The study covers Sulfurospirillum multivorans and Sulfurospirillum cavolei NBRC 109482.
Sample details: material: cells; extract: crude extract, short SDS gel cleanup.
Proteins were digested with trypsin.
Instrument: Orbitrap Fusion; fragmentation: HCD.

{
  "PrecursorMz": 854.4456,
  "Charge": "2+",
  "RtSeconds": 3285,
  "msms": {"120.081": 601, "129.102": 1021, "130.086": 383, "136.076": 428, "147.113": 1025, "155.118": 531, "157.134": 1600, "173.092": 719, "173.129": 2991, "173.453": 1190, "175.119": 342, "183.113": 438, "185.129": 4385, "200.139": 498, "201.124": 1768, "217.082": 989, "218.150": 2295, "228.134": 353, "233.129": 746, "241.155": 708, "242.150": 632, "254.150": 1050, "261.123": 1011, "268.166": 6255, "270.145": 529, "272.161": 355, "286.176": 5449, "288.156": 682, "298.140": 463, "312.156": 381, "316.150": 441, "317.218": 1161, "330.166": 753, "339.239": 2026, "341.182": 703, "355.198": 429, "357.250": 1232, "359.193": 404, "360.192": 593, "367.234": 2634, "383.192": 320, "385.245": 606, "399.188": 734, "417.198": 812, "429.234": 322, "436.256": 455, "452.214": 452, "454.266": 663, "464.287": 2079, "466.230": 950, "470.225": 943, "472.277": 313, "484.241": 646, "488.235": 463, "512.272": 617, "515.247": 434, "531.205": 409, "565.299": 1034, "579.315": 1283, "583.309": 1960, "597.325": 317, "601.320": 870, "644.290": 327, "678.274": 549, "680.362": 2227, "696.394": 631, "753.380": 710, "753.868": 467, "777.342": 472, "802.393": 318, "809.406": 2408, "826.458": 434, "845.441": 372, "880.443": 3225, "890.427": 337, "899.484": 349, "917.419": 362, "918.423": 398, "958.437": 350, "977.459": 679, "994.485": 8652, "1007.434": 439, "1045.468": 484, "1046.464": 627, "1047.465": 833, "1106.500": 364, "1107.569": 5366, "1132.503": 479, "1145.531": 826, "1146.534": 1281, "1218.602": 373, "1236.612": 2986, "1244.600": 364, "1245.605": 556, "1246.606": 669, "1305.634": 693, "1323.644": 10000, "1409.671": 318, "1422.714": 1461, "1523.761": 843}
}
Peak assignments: [(147.113, "y1 +K"), (218.150, "y2 +A"), (317.218, "y3 +V"), (464.287, "y4 +F"), (579.315, "y5 +D"), (680.362, "y6 +T"), (809.406, "y7 +E"), (880.443, "y8 +A"), (994.485, "y9 +N"), (1107.569, "y10 +I"), (1236.612, "y11 +E"), (1323.644, "y12 +S"), (1422.714, "y13 +V"), (1523.761, "y14 +T"), (185.129, "b2 +IA"), (286.176, "b3 +T"), (385.245, "b4 +V"), (472.277, "b5 +S"), (601.320, "b6 +E"), (899.484, "b9 +INA"), (1244.600, "b12 +ETD"), (129.102, "y1-H2O"), (130.086, "y1-NH3"), (200.139, "y2-H2O"), (201.124, "y2-NH3"), (977.459, "y9-NH3"), (1218.602, "y11-H2O"), (1305.634, "y12-H2O"), (753.380, "y14-H2O²⁺"), (753.868, "y14-NH3²⁺"), (268.166, "b3-H2O"), (367.234, "b4-H2O"), (454.266, "b5-H2O"), (583.309, "b6-H2O"), (696.394, "b7-H2O"), (157.134, "a2"), (357.250, "a4"), (845.441, "precursor-H2O²⁺"), (173.092, "AT internal"), (217.082, "SE internal"), (228.134, "IN internal"), (254.150, "ATV-H2O internal"), (270.145, "TVS-H2O internal"), (272.161, "ATV internal"), (288.156, "TVS internal"), (298.140, "VSE-H2O internal"), (312.156, "SEI-H2O internal"), (316.150, "VSE internal"), (330.166, "SEI internal"), (359.193, "ATVS internal"), (417.198, "TVSE internal"), (429.234, "VSEI internal"), (120.081, "F immonium"), (1245.605, "b12+i"), (1246.606, "b12+2i")]
Peptide candidates:
* IATVSEINAETDFVAK: confident, 99%
Modified residues: none
Chemical formula: C75H122N18O27
Precursor error: +2.3 ppm
Bond coverage: 14 of 15
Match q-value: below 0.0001
Source protein: Elongation factor Ts (tsf, A0AA86DXB7)
Position in protein: 72-87
Species: Sulfurospirillum multivorans
Precursor neutral mass: 1706.877 Da
Order not fixed by the main ion series: I1-A2